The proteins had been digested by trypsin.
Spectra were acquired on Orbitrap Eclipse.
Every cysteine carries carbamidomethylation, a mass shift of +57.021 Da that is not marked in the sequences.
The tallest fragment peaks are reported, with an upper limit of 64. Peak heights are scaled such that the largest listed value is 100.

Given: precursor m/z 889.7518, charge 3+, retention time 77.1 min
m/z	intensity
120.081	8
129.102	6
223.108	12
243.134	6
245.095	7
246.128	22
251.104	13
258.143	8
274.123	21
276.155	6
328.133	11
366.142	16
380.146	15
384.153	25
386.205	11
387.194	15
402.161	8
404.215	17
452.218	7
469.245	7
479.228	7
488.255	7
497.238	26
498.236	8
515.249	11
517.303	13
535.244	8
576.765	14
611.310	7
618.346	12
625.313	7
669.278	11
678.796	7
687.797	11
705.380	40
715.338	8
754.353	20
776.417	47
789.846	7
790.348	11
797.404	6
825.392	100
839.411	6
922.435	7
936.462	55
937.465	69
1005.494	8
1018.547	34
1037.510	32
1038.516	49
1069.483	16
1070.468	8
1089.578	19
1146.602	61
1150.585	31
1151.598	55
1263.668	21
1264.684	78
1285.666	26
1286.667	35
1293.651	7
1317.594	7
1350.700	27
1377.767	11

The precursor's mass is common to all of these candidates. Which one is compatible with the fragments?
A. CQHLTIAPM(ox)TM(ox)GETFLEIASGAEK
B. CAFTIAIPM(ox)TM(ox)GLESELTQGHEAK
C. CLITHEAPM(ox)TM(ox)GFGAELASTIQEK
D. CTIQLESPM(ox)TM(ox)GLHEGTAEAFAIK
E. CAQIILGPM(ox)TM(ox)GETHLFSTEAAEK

The answer is CLITHEAPM(ox)TM(ox)GFGAELASTIQEK, option C.

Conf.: very high
Peak annotations: 120.081 = imm(F) | 129.102 = y1-H2O | 243.134 = EL internal | 245.095 = PM(ox) internal | 246.128 = a2 | 258.143 = y2-H2O | 274.123 = b2 | 276.155 = y2 | 386.205 = y3-H2O | 404.215 = y3 | 488.255 = b4 | 517.303 = y4 | 535.244 = b9++ | 576.765 = b10-H2O++ | 618.346 = y5 | 625.313 = b5 | 678.796 = b12-H2O++ | 687.797 = b12++ | 705.380 = y6 | 754.353 = b6 | 776.417 = y7 | 789.846 = b14++ | 790.348 = b14++ isotope | 825.392 = b7 | 1018.547 = y9 | 1069.483 = b9 | 1089.578 = y10 | 1146.602 = y11 | 1350.700 = y13